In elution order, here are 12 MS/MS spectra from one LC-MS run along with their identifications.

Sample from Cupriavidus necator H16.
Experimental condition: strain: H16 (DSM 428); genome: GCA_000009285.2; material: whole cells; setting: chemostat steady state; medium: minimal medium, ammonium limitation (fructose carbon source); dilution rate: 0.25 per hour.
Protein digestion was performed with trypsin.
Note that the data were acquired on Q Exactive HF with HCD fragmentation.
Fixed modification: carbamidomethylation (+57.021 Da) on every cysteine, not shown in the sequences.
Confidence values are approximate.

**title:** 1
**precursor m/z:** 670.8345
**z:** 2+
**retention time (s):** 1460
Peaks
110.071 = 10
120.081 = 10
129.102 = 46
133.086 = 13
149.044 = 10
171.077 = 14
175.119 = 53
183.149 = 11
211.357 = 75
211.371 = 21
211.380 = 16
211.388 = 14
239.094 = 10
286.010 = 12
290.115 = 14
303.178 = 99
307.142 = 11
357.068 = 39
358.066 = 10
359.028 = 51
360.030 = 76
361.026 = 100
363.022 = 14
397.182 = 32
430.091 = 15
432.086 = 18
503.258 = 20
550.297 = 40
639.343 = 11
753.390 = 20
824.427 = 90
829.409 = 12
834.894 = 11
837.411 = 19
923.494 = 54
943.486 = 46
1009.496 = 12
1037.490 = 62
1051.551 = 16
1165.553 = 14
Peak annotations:
| m/z | ion |
|---|---|
| 175.119 | y1 |
| 753.390 | y7 |
| 824.427 | y8 |
| 923.494 | y9 |
| 1051.551 | y10 |
| 290.115 | b3 |
Peptide matches:
1) AAM(ox)QVAYTTAAAR: highly likely
Modifications: oxidation on M3 | Molecular formula: C56H93N17O19S | Species: Cupriavidus necator

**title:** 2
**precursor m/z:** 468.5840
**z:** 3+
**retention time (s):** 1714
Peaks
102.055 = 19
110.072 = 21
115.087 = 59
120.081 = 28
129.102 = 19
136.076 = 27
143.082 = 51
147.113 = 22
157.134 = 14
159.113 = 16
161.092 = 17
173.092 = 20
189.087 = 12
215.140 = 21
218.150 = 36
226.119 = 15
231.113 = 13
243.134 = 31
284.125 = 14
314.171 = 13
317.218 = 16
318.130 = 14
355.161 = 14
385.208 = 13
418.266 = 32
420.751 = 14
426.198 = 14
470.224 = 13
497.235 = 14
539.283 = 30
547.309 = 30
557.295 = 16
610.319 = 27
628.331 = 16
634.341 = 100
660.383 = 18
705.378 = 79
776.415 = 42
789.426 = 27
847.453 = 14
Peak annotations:
| m/z | ion |
|---|---|
| 147.113 | y1 |
| 218.150 | y2 |
| 317.218 | y3 |
| 159.113 | y3(2+) |
| 418.266 | y4 |
| 547.309 | y5 |
| 634.341 | y6 |
| 705.378 | y7 |
| 776.415 | y8 |
| 847.453 | y9 |
| 143.082 | b2 |
| 385.208 | b4 |
| 557.295 | b6 |
| 628.331 | b7 |
| 129.102 | y1-H2O |
| 539.283 | b6-H2O |
| 610.319 | b7-H2O |
| 115.087 | a2 |
| 173.092 | int(AT) |
| 215.140 | int(IE-CO) |
| 243.134 | int(IE) |
| 314.171 | int(AIE) |
| 318.130 | int(SET) |
| 102.055 | imm. E |
Peptide matches:
1) AAIEATAAASETVAK: almost certain
Modifications: none | Molecular formula: C59H102N16O23 | Species: Cupriavidus necator

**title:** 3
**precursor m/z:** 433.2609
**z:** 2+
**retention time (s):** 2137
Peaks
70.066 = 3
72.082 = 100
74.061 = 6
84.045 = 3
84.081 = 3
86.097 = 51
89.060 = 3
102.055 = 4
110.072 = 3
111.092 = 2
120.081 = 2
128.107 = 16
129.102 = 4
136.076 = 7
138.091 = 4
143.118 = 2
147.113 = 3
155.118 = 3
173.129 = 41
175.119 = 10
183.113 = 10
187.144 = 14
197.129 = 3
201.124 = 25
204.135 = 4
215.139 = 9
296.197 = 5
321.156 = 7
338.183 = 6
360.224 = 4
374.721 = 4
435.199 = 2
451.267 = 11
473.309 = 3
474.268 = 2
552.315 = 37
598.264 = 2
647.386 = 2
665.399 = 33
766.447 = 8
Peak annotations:
| m/z | ion |
|---|---|
| 175.119 | y1 |
| 338.183 | y2 |
| 451.267 | y3 |
| 552.315 | y4 |
| 665.399 | y5 |
| 766.447 | y6 |
| 201.124 | b2 |
| 321.156 | y2-NH3 |
| 647.386 | y5-H2O |
| 374.721 | y6-H2O(2+) |
| 183.113 | b2-H2O |
| 296.197 | b3-H2O |
| 173.129 | a2 |
| 187.144 | int(TL-CO) |
| 197.129 | int(TL-H2O) |
| 215.139 | int(TL) |
| 72.082 | imm. V |
| 74.061 | imm. T |
| 86.097 | imm. L/I |
| 136.076 | imm. Y |
Peptide matches:
1) VTLTIYR: almost certain
Modifications: none | Molecular formula: C40H68N10O11 | Species: Cupriavidus necator

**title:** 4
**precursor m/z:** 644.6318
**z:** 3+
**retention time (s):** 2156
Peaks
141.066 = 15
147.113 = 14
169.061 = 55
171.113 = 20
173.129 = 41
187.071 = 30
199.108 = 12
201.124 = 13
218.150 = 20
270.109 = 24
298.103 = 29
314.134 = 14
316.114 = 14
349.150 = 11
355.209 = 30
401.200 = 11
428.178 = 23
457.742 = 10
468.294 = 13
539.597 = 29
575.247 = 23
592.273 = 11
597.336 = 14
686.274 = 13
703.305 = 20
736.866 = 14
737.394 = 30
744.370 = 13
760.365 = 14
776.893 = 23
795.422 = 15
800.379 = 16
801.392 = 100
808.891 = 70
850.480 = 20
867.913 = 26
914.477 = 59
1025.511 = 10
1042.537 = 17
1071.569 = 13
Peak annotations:
| m/z | ion |
|---|---|
| 147.113 | y1 |
| 218.150 | y2 |
| 355.209 | y3 |
| 468.294 | y4 |
| 597.336 | y5 |
| 744.370 | y6 |
| 801.392 | y7 |
| 401.200 | y7(2+) |
| 914.477 | y8 |
| 457.742 | y8(2+) |
| 1042.537 | y9 |
| 760.365 | y13(2+) |
| 808.891 | y14(2+) |
| 539.597 | y14(3+) |
| 187.071 | b2 |
| 316.114 | b3 |
| 201.124 | y2-NH3 |
| 737.394 | y7-CH4SO |
| 850.480 | y8-CH4SO |
| 1025.511 | y9-NH3 |
| 776.893 | y14-CH4SO(2+) |
| 800.379 | y14-NH3(2+) |
| 169.061 | b2-H2O |
| 298.103 | b3-H2O |
| 171.113 | int(LG) |
| 199.108 | int(PT) |
| 314.134 | int(PTD) |
| 428.178 | int(PTDN) |
| 575.247 | int(PTDNF) |
| 703.305 | int(PTDNFQ) |
Peptide matches:
1) EGEPTDNFQLGM(ox)ELHAK: almost certain
Modifications: oxidation on M12 | Molecular formula: C82H126N22O30S | Species: Cupriavidus necator

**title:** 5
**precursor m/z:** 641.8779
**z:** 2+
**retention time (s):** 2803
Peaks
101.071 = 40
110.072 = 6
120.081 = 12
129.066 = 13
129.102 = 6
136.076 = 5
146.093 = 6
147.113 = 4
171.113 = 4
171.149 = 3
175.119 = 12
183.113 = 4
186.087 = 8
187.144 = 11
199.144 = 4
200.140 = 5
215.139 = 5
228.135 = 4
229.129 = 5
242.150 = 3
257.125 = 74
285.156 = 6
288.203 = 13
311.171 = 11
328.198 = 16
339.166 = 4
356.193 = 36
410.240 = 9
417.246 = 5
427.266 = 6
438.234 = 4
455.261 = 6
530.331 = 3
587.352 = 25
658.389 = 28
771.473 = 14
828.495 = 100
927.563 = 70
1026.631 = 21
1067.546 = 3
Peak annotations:
| m/z | ion |
|---|---|
| 175.119 | y1 |
| 288.203 | y2 |
| 417.246 | y3 |
| 530.331 | y4 |
| 587.352 | y5 |
| 658.389 | y6 |
| 771.473 | y7 |
| 828.495 | y8 |
| 927.563 | y9 |
| 1026.631 | y10 |
| 129.066 | b2 |
| 257.125 | b3 |
| 356.193 | b4 |
| 455.261 | b5 |
| 339.166 | b4-NH3 |
| 438.234 | b5-NH3 |
| 101.071 | a2 |
| 229.129 | a3 |
| 328.198 | a4 |
| 427.266 | a5 |
| 171.113 | int(GL) |
| 171.149 | int(VV-CO) |
| 186.087 | int(GQ) |
| 199.144 | int(VV) |
| 200.140 | int(QV-CO) |
| 228.135 | int(QV) |
| 242.150 | int(GLA) |
| 285.156 | int(GQV) |
Peptide matches:
1) AGQVVGLAGIEIR: almost certain
Modifications: none | Molecular formula: C56H99N17O17 | Species: Cupriavidus necator

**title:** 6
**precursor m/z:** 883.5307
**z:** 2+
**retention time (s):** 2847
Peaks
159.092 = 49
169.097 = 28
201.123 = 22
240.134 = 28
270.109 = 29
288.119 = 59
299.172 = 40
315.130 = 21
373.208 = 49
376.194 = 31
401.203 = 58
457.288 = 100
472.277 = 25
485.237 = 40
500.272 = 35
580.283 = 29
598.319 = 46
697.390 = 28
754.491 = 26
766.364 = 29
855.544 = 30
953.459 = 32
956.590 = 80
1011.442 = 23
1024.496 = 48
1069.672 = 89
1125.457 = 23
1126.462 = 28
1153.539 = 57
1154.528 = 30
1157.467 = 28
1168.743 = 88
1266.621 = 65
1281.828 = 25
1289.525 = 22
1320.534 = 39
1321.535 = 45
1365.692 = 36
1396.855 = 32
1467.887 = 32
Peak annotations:
| m/z | ion |
|---|---|
| 457.288 | y4 |
| 754.491 | y7 |
| 855.544 | y8 |
| 956.590 | y9 |
| 1069.672 | y10 |
| 1168.743 | y11 |
| 1281.828 | y12 |
| 1396.855 | y13 |
| 1467.887 | y14 |
| 299.172 | b3 |
| 485.237 | b5 |
| 598.319 | b6 |
| 697.390 | b7 |
| 315.130 | int(QAD) |
Peptide matches:
1) AVQADIVITTALIPGRK: almost certain
Modifications: none | Molecular formula: C79H140N22O23

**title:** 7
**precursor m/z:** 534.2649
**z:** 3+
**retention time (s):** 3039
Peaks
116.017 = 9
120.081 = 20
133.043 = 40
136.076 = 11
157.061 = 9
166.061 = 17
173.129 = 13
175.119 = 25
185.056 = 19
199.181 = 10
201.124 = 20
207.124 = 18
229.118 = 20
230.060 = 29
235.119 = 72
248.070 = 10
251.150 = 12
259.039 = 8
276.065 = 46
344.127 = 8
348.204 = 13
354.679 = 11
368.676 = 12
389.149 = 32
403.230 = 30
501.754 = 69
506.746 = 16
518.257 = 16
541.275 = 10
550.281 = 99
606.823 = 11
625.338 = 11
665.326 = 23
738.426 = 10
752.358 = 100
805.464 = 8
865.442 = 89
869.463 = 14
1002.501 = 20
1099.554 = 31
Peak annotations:
| m/z | ion |
|---|---|
| 175.119 | y1 |
| 403.230 | y3 |
| 518.257 | y4 |
| 665.326 | y5 |
| 752.358 | y6 |
| 865.442 | y7 |
| 1002.501 | y8 |
| 501.754 | y8(2+) |
| 1099.554 | y9 |
| 550.281 | y9(2+) |
| 606.823 | y10(2+) |
| 276.065 | b2 |
| 389.149 | b3 |
| 368.676 | b6(2+) |
| 541.275 | y9-H2O(2+) |
| 133.043 | a1 |
| 248.070 | a2 |
| 173.129 | int(LS-CO) |
| 201.124 | int(LS) |
| 207.124 | int(PH-CO) |
| 229.118 | int(DL) |
| 235.119 | int(PH) |
| 251.150 | int(HL) |
| 348.204 | int(LPH) |
| 120.081 | imm. F |
Peptide matches:
1) CDLLPHLSFDVER: almost certain
Modifications: only the fixed ones | Molecular formula: C70H109N19O22S | Species: Cupriavidus necator

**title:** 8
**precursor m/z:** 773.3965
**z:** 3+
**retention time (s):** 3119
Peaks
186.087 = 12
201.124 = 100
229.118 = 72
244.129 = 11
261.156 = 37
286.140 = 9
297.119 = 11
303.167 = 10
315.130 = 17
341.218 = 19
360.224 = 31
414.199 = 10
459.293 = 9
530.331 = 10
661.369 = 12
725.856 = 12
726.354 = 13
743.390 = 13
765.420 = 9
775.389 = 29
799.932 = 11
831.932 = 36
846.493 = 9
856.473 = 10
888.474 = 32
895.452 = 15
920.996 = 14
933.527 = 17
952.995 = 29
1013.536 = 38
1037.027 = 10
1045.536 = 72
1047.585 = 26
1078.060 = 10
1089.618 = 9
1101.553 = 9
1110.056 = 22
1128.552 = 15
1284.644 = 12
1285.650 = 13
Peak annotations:
| m/z | ion |
|---|---|
| 261.156 | y2 |
| 360.224 | y3 |
| 459.293 | y4 |
| 530.331 | y5 |
| 661.369 | y6 |
| 725.856 | y12(2+) |
| 775.389 | y13(2+) |
| 831.932 | y14(2+) |
| 888.474 | y15(2+) |
| 952.995 | y16(2+) |
| 1045.536 | y18(2+) |
| 1110.056 | y19(2+) |
| 229.118 | b2 |
| 286.140 | b3 |
| 414.199 | b4 |
| 244.129 | y2-NH3 |
| 1285.650 | y11-H2O |
| 743.390 | y13-CH4SO(2+) |
| 799.932 | y14-CH4SO(2+) |
| 856.473 | y15-CH4SO(2+) |
| 920.996 | y16-CH4SO(2+) |
| 1013.536 | y18-CH4SO(2+) |
| 1037.027 | y18-NH3(2+) |
| 1078.060 | y19-CH4SO(2+) |
| 1101.553 | y19-NH3(2+) |
| 201.124 | a2 |
| 186.087 | int(GQ) |
| 297.119 | int(EGQ-H2O) |
| 315.130 | int(EGQ) |
| 726.354 | y12(2+) 13C |
Peptide matches:
1) VEGQELLVM(ox)REEDIMAVVNK: highly likely
2) VEGQELLVMREEDIM(ox)AVVNK: less likely
The site of the modification is ambiguous.
Modifications: oxidation on M9 | Molecular formula: C98H168N26O34S2 | Species: Cupriavidus necator

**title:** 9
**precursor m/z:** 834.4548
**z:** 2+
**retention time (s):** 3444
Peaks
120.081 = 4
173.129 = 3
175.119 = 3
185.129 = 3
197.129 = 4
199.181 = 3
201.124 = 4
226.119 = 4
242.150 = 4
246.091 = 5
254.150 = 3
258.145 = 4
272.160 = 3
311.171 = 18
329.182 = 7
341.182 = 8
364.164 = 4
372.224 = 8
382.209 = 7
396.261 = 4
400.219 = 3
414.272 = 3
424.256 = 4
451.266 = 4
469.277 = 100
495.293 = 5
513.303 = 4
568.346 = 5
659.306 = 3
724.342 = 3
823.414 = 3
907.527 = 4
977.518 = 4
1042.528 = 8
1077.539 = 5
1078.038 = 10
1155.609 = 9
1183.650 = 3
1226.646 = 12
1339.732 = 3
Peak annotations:
| m/z | ion |
|---|---|
| 372.224 | y3 |
| 469.277 | y4 |
| 568.346 | y5 |
| 1042.528 | y9 |
| 1155.609 | y10 |
| 1226.646 | y11 |
| 1339.732 | y12 |
| 242.150 | b3 |
| 329.182 | b4 |
| 513.303 | b6 |
| 258.145 | y2-NH3 |
| 451.266 | y4-H2O |
| 311.171 | b4-H2O |
| 424.256 | b5-H2O |
| 495.293 | b6-H2O |
| 173.129 | int(IS-CO) |
| 185.129 | int(IA) |
| 197.129 | int(VP) |
| 201.124 | int(IS) |
| 226.119 | int(PQ) |
| 254.150 | int(SIA-H2O) |
| 272.160 | int(SIA) |
Peptide matches:
1) AGISIAIDDMLVPPQK: almost certain
Modifications: none | Molecular formula: C74H126N18O23S | Species: Cupriavidus necator

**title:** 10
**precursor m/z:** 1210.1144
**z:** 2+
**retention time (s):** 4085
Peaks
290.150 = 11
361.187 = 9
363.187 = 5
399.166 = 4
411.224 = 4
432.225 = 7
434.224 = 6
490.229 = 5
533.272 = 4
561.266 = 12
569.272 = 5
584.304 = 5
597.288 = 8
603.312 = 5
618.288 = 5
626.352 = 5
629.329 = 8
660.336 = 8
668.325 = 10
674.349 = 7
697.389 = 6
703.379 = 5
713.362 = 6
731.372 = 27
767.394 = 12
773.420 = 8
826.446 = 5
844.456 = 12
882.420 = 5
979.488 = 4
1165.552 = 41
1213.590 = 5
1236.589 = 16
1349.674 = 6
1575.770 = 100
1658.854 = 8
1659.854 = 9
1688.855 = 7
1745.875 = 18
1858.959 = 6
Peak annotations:
| m/z | ion |
|---|---|
| 363.187 | y3 |
| 434.224 | y4 |
| 597.288 | y5 |
| 668.325 | y6 |
| 767.394 | y7 |
| 882.420 | y8 |
| 1165.552 | y10 |
| 1236.589 | y11 |
| 1349.674 | y12 |
| 1575.770 | y14 |
| 1688.855 | y15 |
| 1745.875 | y16 |
| 1858.959 | y17 |
| 290.150 | b3 |
| 361.187 | b4 |
| 432.225 | b5 |
| 561.266 | b6 |
| 674.349 | b7 |
| 731.372 | b8 |
| 844.456 | b9 |
| 713.362 | b8-H2O |
| 826.446 | b9-H2O |
| 533.272 | a6 |
| 703.379 | a8 |
| 399.166 | int(PWD) |
| 411.224 | int(PELA) |
| 569.272 | int(PWDVA) |
Peptide matches:
1) AFAAAELGLPELAPWDVAYASEK: almost certain
Modifications: none | Molecular formula: C113H167N25O34 | Species: Cupriavidus necator

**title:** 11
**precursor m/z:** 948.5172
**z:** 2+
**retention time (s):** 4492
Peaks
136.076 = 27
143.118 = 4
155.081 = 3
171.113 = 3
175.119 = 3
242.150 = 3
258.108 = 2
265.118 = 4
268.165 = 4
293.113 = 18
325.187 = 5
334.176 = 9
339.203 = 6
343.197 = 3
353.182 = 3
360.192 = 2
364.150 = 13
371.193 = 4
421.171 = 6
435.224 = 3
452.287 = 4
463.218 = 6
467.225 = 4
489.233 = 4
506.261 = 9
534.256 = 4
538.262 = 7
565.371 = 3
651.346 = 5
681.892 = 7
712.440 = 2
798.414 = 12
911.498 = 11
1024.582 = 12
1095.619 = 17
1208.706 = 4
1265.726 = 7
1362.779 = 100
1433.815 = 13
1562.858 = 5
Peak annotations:
| m/z | ion |
|---|---|
| 175.119 | y1 |
| 467.225 | y3 |
| 538.262 | y4 |
| 651.346 | y5 |
| 798.414 | y6 |
| 911.498 | y7 |
| 1024.582 | y8 |
| 1095.619 | y9 |
| 1208.706 | y10 |
| 1265.726 | y11 |
| 1362.779 | y12 |
| 681.892 | y12(2+) |
| 1433.815 | y13 |
| 1562.858 | y14 |
| 171.113 | b2 |
| 334.176 | b3 |
| 463.218 | b4 |
| 534.256 | b5 |
| 143.118 | a2 |
| 435.224 | a4 |
| 506.261 | a5 |
| 155.081 | int(PG) |
| 242.150 | int(GLA) |
| 265.118 | int(YE-CO) |
| 268.165 | int(PGL) |
| 293.113 | int(YE) |
| 339.203 | int(APGL) |
| 364.150 | int(YEA) |
| 452.287 | int(PGLAL) |
| 565.371 | int(PGLALL) |
| 136.076 | imm. Y |
Peptide matches:
1) GIYEAPGLALLFIAYER: almost certain
Modifications: none | Molecular formula: C91H138N20O24 | Species: Cupriavidus necator

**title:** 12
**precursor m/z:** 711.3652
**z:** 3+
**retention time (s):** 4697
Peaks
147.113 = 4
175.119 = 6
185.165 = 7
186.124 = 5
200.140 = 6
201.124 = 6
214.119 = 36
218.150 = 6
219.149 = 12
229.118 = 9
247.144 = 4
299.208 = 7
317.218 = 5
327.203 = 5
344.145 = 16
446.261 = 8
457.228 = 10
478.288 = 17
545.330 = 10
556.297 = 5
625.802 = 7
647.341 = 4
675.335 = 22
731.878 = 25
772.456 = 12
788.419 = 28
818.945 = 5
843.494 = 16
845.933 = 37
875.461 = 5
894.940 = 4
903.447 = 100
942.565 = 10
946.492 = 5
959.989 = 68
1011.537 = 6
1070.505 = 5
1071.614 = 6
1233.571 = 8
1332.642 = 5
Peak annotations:
| m/z | ion |
|---|---|
| 175.119 | y1 |
| 478.288 | y3 |
| 625.802 | y9(2+) |
| 675.335 | y10(2+) |
| 731.878 | y11(2+) |
| 788.419 | y12(2+) |
| 845.933 | y13(2+) |
| 903.447 | y14(2+) |
| 959.989 | y15(2+) |
| 214.119 | b3 |
| 327.203 | b4 |
| 1070.505 | y8-NH3 |
| 1233.571 | y9-NH3 |
| 1332.642 | y10-NH3 |
| 894.940 | y14-NH3(2+) |
| 186.124 | a3 |
| 299.208 | a4 |
| 201.124 | int(ID-CO) |
| 229.118 | int(ID) |
| 344.145 | int(IDD) |
| 457.228 | int(IDDL) |
Peptide matches:
1) GGVIDDLIVYFFAEDRFR: almost certain
Modifications: none | Molecular formula: C100H146N24O28 | Species: Cupriavidus necator